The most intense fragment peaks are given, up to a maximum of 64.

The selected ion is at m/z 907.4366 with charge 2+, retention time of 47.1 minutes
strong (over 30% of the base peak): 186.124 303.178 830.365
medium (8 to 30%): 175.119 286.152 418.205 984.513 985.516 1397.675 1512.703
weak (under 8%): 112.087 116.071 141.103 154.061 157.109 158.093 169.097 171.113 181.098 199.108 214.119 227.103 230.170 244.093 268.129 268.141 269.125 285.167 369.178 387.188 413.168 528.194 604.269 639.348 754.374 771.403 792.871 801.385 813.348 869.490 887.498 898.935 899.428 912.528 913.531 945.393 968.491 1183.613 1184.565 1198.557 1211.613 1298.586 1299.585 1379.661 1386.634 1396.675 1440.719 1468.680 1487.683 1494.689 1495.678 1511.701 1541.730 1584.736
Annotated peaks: 112.087 = Imm-R-NH3 | 157.109 = y1-H2O | 158.093 = y1-NH3 | 171.113 = PT-CO internal | 175.119 = y1 | 181.098 = PT-H2O internal | 186.124 = a2 | 199.108 = PT internal | 214.119 = b2 | 227.103 = PE internal | 244.093 = DQ internal | 285.167 = y2-H2O | 286.152 = y2-NH3 | 303.178 = y2 | 387.188 = PTST internal | 413.168 = DPEA internal | 418.205 = y3 | 528.194 = PEADD internal | 604.269 = y5 | 830.365 = y7 | 869.490 = b8 | 945.393 = y8 | 984.513 = b9 | 985.516 = b9 isotope | 1396.675 = b13 | 1511.701 = b14
Proposed peptide: NVPTSTLRDPEADDQR
Match probability: 90%
PTMs: none; Formula: C73H120N24O30; Calculated monoisotopic mass: 1812.8602 Da; Explained intensity: 64%; Cleavages seen: 7 of 15; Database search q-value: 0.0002; Source protein: Cytochrome b-c1 complex subunit Rieske, mitochondrial (RFeSP, Q9VQ29); Position in protein: 145-160; Taxon: Drosophila melanogaster; Measured neutral mass: 1812.859 Da

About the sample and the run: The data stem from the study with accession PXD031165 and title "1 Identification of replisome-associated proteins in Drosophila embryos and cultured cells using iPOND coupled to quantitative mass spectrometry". In terms of species, the sample is from Drosophila melanogaster. The sample: extract: iPOND streptavidin pull-down of EdU-labelled nascent chromatin; multiplexed conditions: EdU pulse and thymidine chase replicates. The digestion used trypsin. The peptide ions were fragmented by HCD.